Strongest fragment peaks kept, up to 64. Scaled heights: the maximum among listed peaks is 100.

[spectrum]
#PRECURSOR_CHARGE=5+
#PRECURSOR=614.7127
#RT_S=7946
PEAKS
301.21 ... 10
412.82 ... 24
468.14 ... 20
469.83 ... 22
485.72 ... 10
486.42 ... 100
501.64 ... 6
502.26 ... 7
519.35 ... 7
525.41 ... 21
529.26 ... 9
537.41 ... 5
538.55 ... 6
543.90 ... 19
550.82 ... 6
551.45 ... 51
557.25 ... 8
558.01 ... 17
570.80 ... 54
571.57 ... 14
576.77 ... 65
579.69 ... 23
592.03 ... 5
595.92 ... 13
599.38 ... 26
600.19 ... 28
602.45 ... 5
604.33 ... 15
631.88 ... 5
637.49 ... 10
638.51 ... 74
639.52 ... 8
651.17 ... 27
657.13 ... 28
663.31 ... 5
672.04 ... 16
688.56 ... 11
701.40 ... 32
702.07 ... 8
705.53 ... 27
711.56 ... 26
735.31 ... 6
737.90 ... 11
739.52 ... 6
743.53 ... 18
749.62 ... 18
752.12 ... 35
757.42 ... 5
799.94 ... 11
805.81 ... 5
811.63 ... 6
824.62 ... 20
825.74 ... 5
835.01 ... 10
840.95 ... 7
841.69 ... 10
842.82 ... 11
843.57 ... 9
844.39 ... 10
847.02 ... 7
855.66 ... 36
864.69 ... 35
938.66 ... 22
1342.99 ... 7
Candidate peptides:
1) [+304.2071]-GYIWNYGAIPQTWEDPGHNDK[+304.2071]	confident, 99%
Modified residues: a TMTpro tag on the N-terminus and a TMTpro tag on K21; Chemical formula: C129[13C]14H203N31[15N]4O40; Error: -0.2 ppm; Matched intensity: 52%; Organism: Homo sapiens; Order taken from the database: G1-Y2, G7-I9, P10-Q11, W13-E14, P16-K21
Fragment annotation: 486.42 y6++, 638.51 b3, 576.77 y12+++, 551.45 b6++, 855.66 y12-H2O++, 752.12 y10++, 864.69 y12++, 701.40 y9++, 657.13 y15+++, 711.56 b10-H2O++ or y16+++, 938.66 b5, 525.41 b2, 824.62 b4, 543.90 y7++, 749.62 y17+++, 835.01 b12++, 639.52 b3 13C, 1342.99 b9, 811.63 y18+++, 825.74 b4 13C

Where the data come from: Organism(s): Homo sapiens. Conditions of this sample: strain: HEK293T; material: cell lysate, soluble fraction after heating; treatment: thermal gradient 42-62 °C (PISA). Proteins were subjected to digestion with trypsin. MS2 spectra: CID, acquired on Orbitrap Eclipse. Fragment m/z values are accurate only to about 0.5.